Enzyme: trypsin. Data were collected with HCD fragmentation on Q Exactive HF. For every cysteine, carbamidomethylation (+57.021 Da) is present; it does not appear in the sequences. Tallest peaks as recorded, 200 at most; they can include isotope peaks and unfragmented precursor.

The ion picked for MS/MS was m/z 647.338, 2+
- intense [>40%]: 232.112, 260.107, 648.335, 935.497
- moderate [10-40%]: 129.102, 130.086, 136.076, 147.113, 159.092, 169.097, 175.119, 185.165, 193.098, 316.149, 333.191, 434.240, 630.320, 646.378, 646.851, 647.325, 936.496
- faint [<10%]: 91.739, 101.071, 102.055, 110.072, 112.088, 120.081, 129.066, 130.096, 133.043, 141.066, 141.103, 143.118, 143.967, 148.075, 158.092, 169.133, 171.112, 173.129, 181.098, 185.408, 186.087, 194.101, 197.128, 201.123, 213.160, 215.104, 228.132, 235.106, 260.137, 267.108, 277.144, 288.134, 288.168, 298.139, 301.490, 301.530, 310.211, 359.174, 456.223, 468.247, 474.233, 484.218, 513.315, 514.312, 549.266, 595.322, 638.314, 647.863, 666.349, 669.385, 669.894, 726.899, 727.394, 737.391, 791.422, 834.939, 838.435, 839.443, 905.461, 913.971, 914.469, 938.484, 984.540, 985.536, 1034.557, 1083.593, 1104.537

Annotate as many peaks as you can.
y1 = 175.119, y6 = 666.349, y7 = 737.391, y8 = 838.435, y9 = 935.497, y9++ = 468.247, y10 = 1034.557, b2 = 260.107, b3 = 359.174, b4 = 456.223, y1-NH3 = 158.092, a1 = 133.043, a2 = 232.112, parent-H2O++ = 638.314, immonium R-NH3 = 112.088, immonium Y = 136.076, y8 isotope = 839.443, y9 isotope = 936.496

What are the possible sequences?
CVVPTAGAYTVR
Certainty: very high

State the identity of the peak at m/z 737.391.
The peak at m/z 737.391 belongs to y7, i.e. the last 7 residues (AGAYTVR), charge 1+.